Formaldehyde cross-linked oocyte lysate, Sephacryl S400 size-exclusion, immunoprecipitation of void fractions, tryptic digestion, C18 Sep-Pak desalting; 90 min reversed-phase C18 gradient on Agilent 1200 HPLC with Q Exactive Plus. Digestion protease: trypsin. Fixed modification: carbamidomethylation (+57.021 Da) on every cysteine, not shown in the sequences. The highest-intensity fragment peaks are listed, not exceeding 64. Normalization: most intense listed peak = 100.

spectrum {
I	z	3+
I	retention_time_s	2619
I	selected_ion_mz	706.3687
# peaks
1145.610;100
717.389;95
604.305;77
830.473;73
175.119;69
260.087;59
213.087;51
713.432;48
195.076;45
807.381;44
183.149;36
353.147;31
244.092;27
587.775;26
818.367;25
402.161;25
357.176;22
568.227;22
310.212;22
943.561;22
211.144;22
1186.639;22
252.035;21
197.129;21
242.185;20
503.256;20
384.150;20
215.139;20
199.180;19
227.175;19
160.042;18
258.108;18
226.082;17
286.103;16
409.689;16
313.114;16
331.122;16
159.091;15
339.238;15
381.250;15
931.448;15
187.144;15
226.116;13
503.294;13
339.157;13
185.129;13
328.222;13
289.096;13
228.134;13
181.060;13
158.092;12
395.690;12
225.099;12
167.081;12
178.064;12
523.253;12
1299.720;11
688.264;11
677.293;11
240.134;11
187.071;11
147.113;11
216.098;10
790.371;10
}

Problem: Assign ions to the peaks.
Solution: 175.119 [y1 +R] | 503.256 [y4 +AQE] | 604.305 [y5 +T] | 717.389 [y6 +L] | 830.473 [y7 +I] | 943.561 [y8 +L] | 1186.639 [y10 +NE] | 1299.720 [y11 +I] | 289.096 [b2 +CQ] | 568.227 [b5 +HAA] | 353.147 [b6++ +H] | 818.367 [b7 +I] | 409.689 [b7++] | 931.448 [b8 +I] | 523.253 [b9++ +N] | 587.775 [b10++ +E] | 158.092 [y1-NH3] | 688.264 [b6-NH3] | 790.371 [a7] | 310.212 [int(ILT-H2O)] | 328.222 [int(ILT)] | 357.176 [int(INE)]

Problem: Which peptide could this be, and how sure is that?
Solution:
#1 CQHAAHIINELILTAQER (99%)
Probable co-eluting peptide: SGDAAIITLKPIKPFCVER, charge 3, m/z 705.73; its peaks: 260.087 [b3] | 331.122 [b4] | 402.161 [b5] | 807.381 [y6] | 1145.610 [y9]